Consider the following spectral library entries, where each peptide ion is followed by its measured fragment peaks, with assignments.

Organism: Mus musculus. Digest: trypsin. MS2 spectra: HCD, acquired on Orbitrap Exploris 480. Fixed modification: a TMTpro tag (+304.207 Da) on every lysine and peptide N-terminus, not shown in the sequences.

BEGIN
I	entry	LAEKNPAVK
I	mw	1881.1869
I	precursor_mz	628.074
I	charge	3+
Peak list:
[136.077,8]
[169.099,7]
[173.151,10]
[175.120,22]
[230.172,69]
[232.179,9]
[233.182,15]
[272.174,20]
[305.217,61] (whole tag)
[388.291,39]
[390.307,21] (a1)
[418.302,41] (b1)
[451.324,84] (y1)
[489.340,15] (b2)
[511.852,7]
[550.393,35] (y2)
[560.859,13]
[569.376,7]
[582.871,42] (b5^2+)
[584.407,15]
[610.388,49]
[618.383,34] (b3)
[621.430,15] (y3)
[631.396,7] (b6^2+)
[632.921,10] (y6^2+)
[635.410,8]
[652.919,10]
[666.916,44] (b7^2+)
[697.443,8] (y7^2+)
[716.451,15] (b8^2+)
[718.484,100] (y4)
[733.464,10]
[747.437,7] (int AEKN)
[789.505,8]
[827.027,13]
[832.526,16] (y5)
[861.043,21]
[863.044,26]
[863.547,51]
[863.999,7]
[864.049,64]
[895.569,9]
[896.572,9]
[935.569,8]
[1004.598,8]
[1007.607,18]
[1009.611,22]
[1010.612,25]
[1094.546,7]
[1164.728,10] (b5)
[1176.699,7]
[1177.704,9]
[1274.762,8]
[1276.778,12]
[1496.922,11]
[1498.926,9]
[1557.950,8]
[1559.946,9]
[1561.938,8]
[1565.958,7]
[1567.958,23]
[1569.963,27]
[1571.976,38]
[1573.965,32]
END
Est. probability: 99%